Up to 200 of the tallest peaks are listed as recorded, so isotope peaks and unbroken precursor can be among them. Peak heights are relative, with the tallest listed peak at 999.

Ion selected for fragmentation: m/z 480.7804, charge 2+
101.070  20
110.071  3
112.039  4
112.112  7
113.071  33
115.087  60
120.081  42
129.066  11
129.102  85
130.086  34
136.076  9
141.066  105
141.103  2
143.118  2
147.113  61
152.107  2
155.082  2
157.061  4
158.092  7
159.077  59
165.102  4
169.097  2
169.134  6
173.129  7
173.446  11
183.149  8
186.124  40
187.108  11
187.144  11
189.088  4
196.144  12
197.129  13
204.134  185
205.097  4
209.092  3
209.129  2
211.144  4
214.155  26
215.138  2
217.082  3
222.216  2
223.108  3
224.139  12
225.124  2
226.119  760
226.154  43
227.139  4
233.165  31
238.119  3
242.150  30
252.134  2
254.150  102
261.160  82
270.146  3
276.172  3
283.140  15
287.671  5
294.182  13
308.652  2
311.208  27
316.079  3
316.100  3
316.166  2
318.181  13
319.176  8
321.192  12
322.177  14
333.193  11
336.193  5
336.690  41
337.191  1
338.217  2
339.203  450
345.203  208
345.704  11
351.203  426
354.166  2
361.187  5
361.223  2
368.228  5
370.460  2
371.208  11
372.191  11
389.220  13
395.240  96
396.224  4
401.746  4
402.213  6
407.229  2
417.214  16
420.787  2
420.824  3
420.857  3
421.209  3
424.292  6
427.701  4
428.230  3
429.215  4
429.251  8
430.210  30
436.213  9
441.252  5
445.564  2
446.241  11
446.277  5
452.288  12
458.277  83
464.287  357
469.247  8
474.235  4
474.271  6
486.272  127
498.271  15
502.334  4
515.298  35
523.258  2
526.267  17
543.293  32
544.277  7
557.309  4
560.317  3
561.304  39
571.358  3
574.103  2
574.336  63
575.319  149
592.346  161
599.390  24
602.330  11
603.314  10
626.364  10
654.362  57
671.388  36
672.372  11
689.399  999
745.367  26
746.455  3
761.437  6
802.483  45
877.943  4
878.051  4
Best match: GTIPQIFGK (99%)
Mods: none | Source protein: Vacuolar protein sorting-associated protein 33A (VPS33A, Q96AX1) | Residues: 187-195 | Taxon: Homo sapiens
Peaks accounted for: immonium Q (101.070) | immonium F (120.081) | y1-H2O (129.102) | y1-NH3 (130.086) | b2-H2O (141.066) | y1 (147.113) | b2 (159.077) | int(IP-CO) (183.149) | y2-H2O (186.124) | y2-NH3 (187.108) | int(TI-CO) (187.144) | int(TI-H2O) (197.129) | y2 (204.134) | int(FG) (205.097) | int(IP) (211.144) | int(QI-CO) (214.155) | int(TI) (215.138) | int(PQ) (226.119) | int(IF-CO) (233.165) | int(QI) (242.150) | b3-H2O (254.150) | int(IF) (261.160) | int(IFG) (318.181) | y3-H2O (333.193) | y6-NH3^2 (336.690) | y6-NH3^2 isotope (337.191) | int(IPQ) (339.203) | y6^2 (345.203) | y6^2 isotope (345.704) | y3 (351.203) | int(QIF) (389.220) | y7^2 (401.746) | int(QIFG) (446.241) | y4-H2O (446.277) | int(IPQI) (452.288) | y4 (464.287) | int(PQIF) (486.272) | int(PQIFG) (543.293) | y5-NH3 (575.319) | y5 (592.346) | y6-NH3 (672.372) | y6 (689.399) | y7 (802.483)

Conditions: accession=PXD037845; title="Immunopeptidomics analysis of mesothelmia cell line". The sample material stems from Homo sapiens. Undigested sample; no protease applied. Recorded on Orbitrap Fusion.